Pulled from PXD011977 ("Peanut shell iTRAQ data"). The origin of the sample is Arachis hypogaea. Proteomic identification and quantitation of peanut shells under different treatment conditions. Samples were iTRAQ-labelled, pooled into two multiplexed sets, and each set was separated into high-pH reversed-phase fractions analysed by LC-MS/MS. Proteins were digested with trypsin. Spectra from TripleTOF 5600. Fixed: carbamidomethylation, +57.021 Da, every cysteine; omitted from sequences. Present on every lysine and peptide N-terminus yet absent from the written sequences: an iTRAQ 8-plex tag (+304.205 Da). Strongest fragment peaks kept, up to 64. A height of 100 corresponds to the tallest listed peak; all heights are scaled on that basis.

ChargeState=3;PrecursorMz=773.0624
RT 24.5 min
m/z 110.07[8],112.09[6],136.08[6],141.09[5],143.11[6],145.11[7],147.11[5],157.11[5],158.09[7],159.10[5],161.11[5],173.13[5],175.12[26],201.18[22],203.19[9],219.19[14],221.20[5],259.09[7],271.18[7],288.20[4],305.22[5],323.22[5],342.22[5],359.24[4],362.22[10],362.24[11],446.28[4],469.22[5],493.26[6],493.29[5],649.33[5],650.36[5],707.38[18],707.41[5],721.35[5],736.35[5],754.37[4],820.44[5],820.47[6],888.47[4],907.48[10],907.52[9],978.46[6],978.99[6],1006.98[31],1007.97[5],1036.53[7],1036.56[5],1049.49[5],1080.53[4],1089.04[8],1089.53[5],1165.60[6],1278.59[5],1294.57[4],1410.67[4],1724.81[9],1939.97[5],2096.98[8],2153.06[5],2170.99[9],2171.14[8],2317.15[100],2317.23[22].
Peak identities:
- y1 +R, 175.12
- y2 +L, 288.20
- y3 +A, 359.24
- y4 +S, 446.28
- y6 +GF, 650.36
- y7 +G, 707.38
- y8 +I, 820.47
- y10 +ES, 1036.53
- y11 +E, 1165.60
- y18^2+, 978.46
- b5, 754.37
- b10, 1410.67
- b14, 1724.81
- y1-NH3, 158.09
- y2-NH3, 271.18
- y3-NH3, 342.22
- b4-H2O, 649.33
- b5-H2O, 736.35
- b17-NH3^2+, 1006.98
- Imm-R-NH3, 112.09
Call: GMSSSLREEESIGGFSALR
Estimated confidence: 0.99
Mods: only the fixed ones
Formula: C90[13C]7H161N28[15N]O34S
Mass error: -1.4 ppm
Share of listed intensity explained: 30%
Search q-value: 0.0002
Precursor neutral mass: 2316.165 Da
Order not fixed by the main ion series: M2-S5, L6-E8